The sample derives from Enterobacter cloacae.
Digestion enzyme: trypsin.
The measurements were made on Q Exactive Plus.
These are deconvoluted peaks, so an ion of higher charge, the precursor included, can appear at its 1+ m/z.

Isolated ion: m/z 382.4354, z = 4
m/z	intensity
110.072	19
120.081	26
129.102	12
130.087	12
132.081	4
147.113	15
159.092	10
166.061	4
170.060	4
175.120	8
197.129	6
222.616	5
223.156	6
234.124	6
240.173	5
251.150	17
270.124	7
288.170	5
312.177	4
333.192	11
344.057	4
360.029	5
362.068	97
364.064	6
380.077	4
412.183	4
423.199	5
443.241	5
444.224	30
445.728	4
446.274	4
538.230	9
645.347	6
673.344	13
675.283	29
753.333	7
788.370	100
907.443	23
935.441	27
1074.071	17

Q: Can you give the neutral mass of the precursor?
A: Computed: 1525.712 Da. Method: (m/z − 1.00728) × 4.

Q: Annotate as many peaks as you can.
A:
mz,ion
110.072,immonium H
120.081,immonium F
129.102,y1-H2O
130.087,y1-NH3
147.113,y1
159.092,immonium W
222.616,y3-NH3++
223.156,a2
251.150,b2
333.192,y2
423.199,b4
443.241,y3-H2O
444.224,y3-NH3
645.347,a6
673.344,b6
788.370,b7
907.443,a8
935.441,b8

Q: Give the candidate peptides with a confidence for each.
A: LHGDLHDFMQWK (very strong, 99%)